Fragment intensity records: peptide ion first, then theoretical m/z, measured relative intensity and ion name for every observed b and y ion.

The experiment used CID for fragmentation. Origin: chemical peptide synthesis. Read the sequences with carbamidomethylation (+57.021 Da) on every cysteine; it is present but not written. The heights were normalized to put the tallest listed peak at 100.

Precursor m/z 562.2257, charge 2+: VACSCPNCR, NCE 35
{171.113, 2%} <b2>|{175.119, 1%} <y1>
{331.143, 24%} <b3>|{335.150, 6%} <y2>
{353.642, 2%} <y5++>|{397.158, 1%} <y6++>
{418.175, 10%} <b4>|{449.193, 3%} <y3>
{477.173, 92%} <y7++>|{512.692, 18%} <y8++>
{546.245, 100%} <y4>|{578.206, 19%} <b5>
{675.259, 1%} <b6>|{706.276, 27%} <y5>
{789.302, 2%} <b7>|{793.308, 46%} <y6>
{949.332, 1%} <b8>|{953.339, 12%} <y7>
{1024.376, 2%} <y8>

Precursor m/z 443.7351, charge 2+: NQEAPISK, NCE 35
{147.113, 2%} <y1>|{234.145, 9%} <y2>
{243.109, 41%} <b2>|{258.163, 1%} <y5++>
{347.229, 1%} <y3>|{372.151, 14%} <b3>
{386.714, 13%} <y7++>|{444.282, 1%} <y4>
{515.319, 37%} <y5>|{540.241, 1%} <b5>
{644.361, 100%} <y6>|{653.325, 3%} <b6>
{740.357, 2%} <b7>|{772.420, 1%} <y7>

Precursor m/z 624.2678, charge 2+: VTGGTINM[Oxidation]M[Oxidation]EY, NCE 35
{182.081, 10%} <y1>|{201.123, 6%} <b2>
{258.145, 4%} <b3>|{311.124, 8%} <y2>
{315.166, 7%} <b4>|{416.214, 7%} <b5>
{458.159, 20%} <y3>|{529.298, 71%} <b6>
{605.195, 25%} <y4>|{643.341, 13%} <b7>
{719.237, 100%} <y5>|{790.376, 14%} <b8>
{832.322, 9%} <y6>|{933.369, 7%} <y7>
{937.412, 15%} <b9>|{990.391, 4%} <y8>
{1047.412, 4%} <y9>|{1066.454, 60%} <b10>
{1148.460, 1%} <y10>

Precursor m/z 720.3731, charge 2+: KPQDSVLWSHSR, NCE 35
{226.155, 6%} <b2>|{262.151, 3%} <y2>
{328.174, 1%} <b6++>|{354.214, 3%} <b3>
{393.206, 1%} <y6++>|{399.210, 6%} <y3>
{469.241, 16%} <b4>|{486.242, 26%} <y4>
{486.257, 26%} <y8++>|{521.272, 1%} <b9++>
{543.770, 1%} <y9++>|{556.273, 3%} <b5>
{589.801, 2%} <b10++>|{607.799, 7%} <y10++>
{633.317, 3%} <b11++>|{655.341, 11%} <b6>
{656.326, 100%} <y11++>|{672.321, 32%} <y5>
{768.425, 11%} <b7>|{785.405, 30%} <y6>
{884.474, 10%} <y7>|{954.504, 11%} <b8>
{971.506, 41%} <y8>|{1041.536, 3%} <b9>
{1086.533, 32%} <y9>|{1178.595, 3%} <b10>
{1214.591, 17%} <y10>|{1265.627, 4%} <b11>
{1311.644, 16%} <y11>